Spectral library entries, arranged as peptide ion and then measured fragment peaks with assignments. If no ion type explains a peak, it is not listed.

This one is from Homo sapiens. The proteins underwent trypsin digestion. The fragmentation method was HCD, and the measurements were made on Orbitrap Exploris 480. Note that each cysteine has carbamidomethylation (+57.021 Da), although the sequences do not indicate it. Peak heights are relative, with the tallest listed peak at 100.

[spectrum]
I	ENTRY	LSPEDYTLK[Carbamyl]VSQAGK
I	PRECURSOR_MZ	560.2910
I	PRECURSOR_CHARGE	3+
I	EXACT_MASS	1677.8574
# mz, rel_int, label
589.328, 100.0, y6
490.260, 82.2, y5
173.128, 52.9, a2
201.123, 44.2, b2
743.403, 32.4, y7-NH3
342.128, 26.2, internal PED
760.431, 24.2, y7
606.237, 19.1, internal PEDYT
719.327, 17.7, internal PEDYTL
275.170, 17.5, y3
136.075, 16.4, Y immonium
204.133, 15.6, y2
129.102, 14.4, y1-H2O
788.344, 14.3, b7-H2O
731.364, 13.9, y13-NH3++
227.102, 12.7, internal PE
505.189, 12.0, internal PEDY
806.351, 10.7, b7
199.107, 9.6, internal PE-CO
403.229, 9.0, y4
739.872, 8.8, y13++
386.199, 6.7, y4-NH3
147.112, 6.1, y1
705.304, 5.9, b6
901.423, 5.5, b8-H2O
919.442, 5.3, b8
974.559, 5.2, y9
372.205, 5.2, y7-NH3++
730.866, 5.1, y13-H2O++
295.168, 4.8, y6++
380.721, 4.8, y7++
Chance of being right: 0.90

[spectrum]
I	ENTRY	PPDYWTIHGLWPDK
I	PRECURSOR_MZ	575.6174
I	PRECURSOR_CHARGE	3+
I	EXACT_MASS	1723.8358
# mz, rel_int, label
359.191, 100.0, y3
110.071, 72.9, H immonium
534.247, 68.3, b9++
715.375, 67.2, y6
426.721, 55.7, y7++
147.112, 55.6, y1
814.395, 50.3, y13++
852.433, 45.1, y7
213.086, 38.3, internal PD
129.102, 37.3, y1-H2O
130.086, 35.4, y1-NH3
159.091, 33.3, W immonium
543.266, 32.7, y13+++
590.791, 32.6, b10++
873.409, 32.3, b7
760.327, 27.1, b6
545.270, 26.3, y4
742.318, 24.7, b6-H2O
1066.558, 20.9, y9
505.738, 20.8, b8++
376.148, 20.3, internal PDY
262.139, 19.8, y2
855.398, 17.6, b7-H2O
765.868, 17.5, y12++
683.833, 15.0, b11++
789.871, 13.7, b13++
965.518, 9.8, y8
1180.578, 9.6, b10
569.947, 9.0, parent-NH3+++
845.418, 8.9, a7
185.091, 8.8, internal PD-CO
473.199, 8.8, b4
626.825, 8.4, y10++
341.181, 8.0, y3-H2O
310.138, 7.7, b3
136.075, 7.2, Y immonium
658.353, 7.2, y5
663.277, 6.5, internal PDYWT
Chance of being right: 0.99

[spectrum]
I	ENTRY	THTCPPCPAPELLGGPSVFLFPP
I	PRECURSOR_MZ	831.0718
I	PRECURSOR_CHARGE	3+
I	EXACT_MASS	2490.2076
# mz, rel_int, label
213.123, 100.0, y2
1022.418, 13.2, b9
927.431, 10.9, b18-H2O++
500.185, 8.7, b4
854.327, 8.5, b7
120.081, 8.5, F immonium
1474.670, 7.7, b13
1009.972, 6.8, b19++
116.070, 6.8, y1
877.899, 5.7, b17-H2O++
340.188, 4.1, internal PEL
886.918, 4.0, b17++
360.191, 3.8, y3
1588.739, 3.6, b15
1361.595, 3.6, b12
227.101, 2.7, internal PE
Chance of being right: 0.99